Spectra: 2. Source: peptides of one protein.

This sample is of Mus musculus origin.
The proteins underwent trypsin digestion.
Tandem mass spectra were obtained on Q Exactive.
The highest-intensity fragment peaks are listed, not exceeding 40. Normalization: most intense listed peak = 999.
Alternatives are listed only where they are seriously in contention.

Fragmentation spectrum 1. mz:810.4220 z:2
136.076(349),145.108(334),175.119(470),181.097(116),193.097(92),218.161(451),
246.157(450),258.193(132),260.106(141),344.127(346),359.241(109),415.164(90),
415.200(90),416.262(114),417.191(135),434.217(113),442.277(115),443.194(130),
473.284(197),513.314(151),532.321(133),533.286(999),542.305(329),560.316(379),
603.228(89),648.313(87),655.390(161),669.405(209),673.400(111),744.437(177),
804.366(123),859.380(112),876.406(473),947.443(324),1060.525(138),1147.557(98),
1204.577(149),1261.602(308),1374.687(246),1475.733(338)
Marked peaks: cleaved tag at 145.108 | y1 at 175.119 | a1 at 218.161 | b1 at 246.157 | int. VC(cam) at 260.106 | int. PMD at 344.127 | b2 at 359.241 | int. APMD at 415.164 | b3 at 416.262 | y3-NH3 at 417.191 | y3 at 434.217 | int. PMDV at 443.194 | b4 at 473.284 | a5 at 532.321 | y4 at 533.286 | b5-H2O at 542.305 | b5 at 560.316 | int. PMDVC(cam) at 603.228 | y5 at 648.313 | b6-H2O at 655.390 | b6 at 673.400 | b7 at 744.437 | y7-NH3 at 859.380 | y7 at 876.406 | y8 at 947.443 | y9 at 1060.525 | y10 at 1147.557 | y11 at 1204.577 | y12 at 1261.602 | y13 at 1374.687
Shortlist:
- (itraq4)-TLGGSIAPMDVC(cam)VR, confident

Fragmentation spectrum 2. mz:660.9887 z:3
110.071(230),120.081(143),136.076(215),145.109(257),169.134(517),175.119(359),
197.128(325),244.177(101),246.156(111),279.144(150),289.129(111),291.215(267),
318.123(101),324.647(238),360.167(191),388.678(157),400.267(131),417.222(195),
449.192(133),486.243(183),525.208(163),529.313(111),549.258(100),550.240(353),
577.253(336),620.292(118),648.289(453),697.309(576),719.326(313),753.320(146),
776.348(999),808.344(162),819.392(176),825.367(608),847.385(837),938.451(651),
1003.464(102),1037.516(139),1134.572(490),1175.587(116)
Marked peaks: immonium F at 120.081 | cleaved tag at 145.109 | int. PV-CO at 169.134 | y1 at 175.119 | int. PV at 197.128 | y2-NH3 at 318.123 | b3 at 417.222 | y3 at 449.192 | a4 at 549.258 | y4 at 550.240 | b4 at 577.253 | a5 at 620.292 | b5 at 648.289 | y5 at 697.309 | b6 at 719.326 | b7 at 776.348 | y6-NH3 at 808.344 | a8 at 819.392 | y6 at 825.367 | b8 at 847.385 | y7 at 938.451 | y8 at 1037.516 | y9 at 1134.572
Shortlist:
- (itraq4)-SGQC(cam)AAGAPVLQFTNC(cam)R, confident

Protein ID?
N-acetylglucosamine-6-phosphate deacetylase (Amdhd2, Q8JZV7).

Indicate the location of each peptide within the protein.
SGQCAAGAPVLQFTNCR (3-19), TLGGSIAPMDVCVR (327-340).

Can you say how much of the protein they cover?
Of 409 residues, they cover 31 (8%).